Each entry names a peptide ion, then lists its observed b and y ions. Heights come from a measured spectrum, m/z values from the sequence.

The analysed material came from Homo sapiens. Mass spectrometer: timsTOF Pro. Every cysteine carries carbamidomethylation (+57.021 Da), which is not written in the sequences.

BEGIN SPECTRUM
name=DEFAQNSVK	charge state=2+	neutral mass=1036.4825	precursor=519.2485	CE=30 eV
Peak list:
mass=245.077, height=27.37 "b2"
mass=333.213, height=41.33 "y3"
mass=447.256, height=74.85 "y4"
mass=575.315, height=58.11 "y5"
mass=646.352, height=100.00 "y6"
mass=705.284, height=49.73 "b6"
mass=793.420, height=91.60 "y7"
mass=891.384, height=26.25 "b8"
mass=922.463, height=49.73 "y8"
END SPECTRUM

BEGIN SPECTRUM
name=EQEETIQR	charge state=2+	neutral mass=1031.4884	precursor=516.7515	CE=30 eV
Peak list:
mass=258.108, height=19.76 "b2"
mass=303.178, height=29.42 "y2"
mass=387.151, height=28.93 "b3"
mass=416.262, height=72.22 "y3"
mass=517.309, height=51.76 "y4"
mass=646.352, height=45.65 "y5"
mass=775.394, height=100.00 "y6"
mass=903.453, height=25.17 "y7"
END SPECTRUM

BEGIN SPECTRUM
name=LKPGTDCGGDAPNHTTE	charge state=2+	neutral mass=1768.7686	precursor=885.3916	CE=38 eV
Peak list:
mass=487.215, height=50.78 "y4"
mass=698.310, height=51.56 "y6"
mass=769.348, height=100.00 "y7"
mass=886.409, height=83.84 "b9"
mass=998.417, height=80.76 "y10"
mass=1001.436, height=46.14 "b10"
mass=1374.523, height=30.76 "y13"
mass=1528.597, height=29.22 "y15"
END SPECTRUM